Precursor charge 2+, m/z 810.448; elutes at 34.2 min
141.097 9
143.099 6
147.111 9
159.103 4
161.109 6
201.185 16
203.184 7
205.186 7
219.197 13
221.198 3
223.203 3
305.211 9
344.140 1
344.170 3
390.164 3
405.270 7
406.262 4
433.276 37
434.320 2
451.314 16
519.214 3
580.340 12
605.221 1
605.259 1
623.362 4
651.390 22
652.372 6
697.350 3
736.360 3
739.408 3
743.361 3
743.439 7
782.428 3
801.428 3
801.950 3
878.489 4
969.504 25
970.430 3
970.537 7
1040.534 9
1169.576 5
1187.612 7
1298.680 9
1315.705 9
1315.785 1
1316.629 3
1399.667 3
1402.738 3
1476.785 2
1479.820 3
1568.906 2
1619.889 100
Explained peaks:
y1 +K[+304.2054]: 451.31
y5: 969.50
y7 +FA: 1187.61
b1 +[+304.2054]-Q: 433.28
b2 +F: 580.34
b3 +A: 651.39
b6 +PEY: 1040.53
b7 +E: 1169.58
a1: 405.27
prec-H2O++: 801.43
prec-NH3++: 801.95
prec: 1619.89
PEY internal: 390.16
cleaved tag: 305.21
Sequence: [+304.2054]-QFAPEYEK[+304.2054]
Certainty: probable, 85%
Modified residues: an iTRAQ 8-plex tag on the N-terminus and an iTRAQ 8-plex tag on K8
Molecular formula: C61[13C]14H114N16[15N]2O21
Calculated mass: 1618.8816 Da
Matched intensity: 59%
Bonds covered: 5 of 7
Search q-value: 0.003
Protein match: Protein disulfide-isomerase A4 (PDIA4, P13667)
Neutral mass: 1618.881 Da
Order taken from the database: P4-Y6

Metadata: Sample species: Homo sapiens. Conditions of this sample: strain: Calu-3; material: cells. The sample was digested using trypsin. MS instrument: TripleTOF 5600.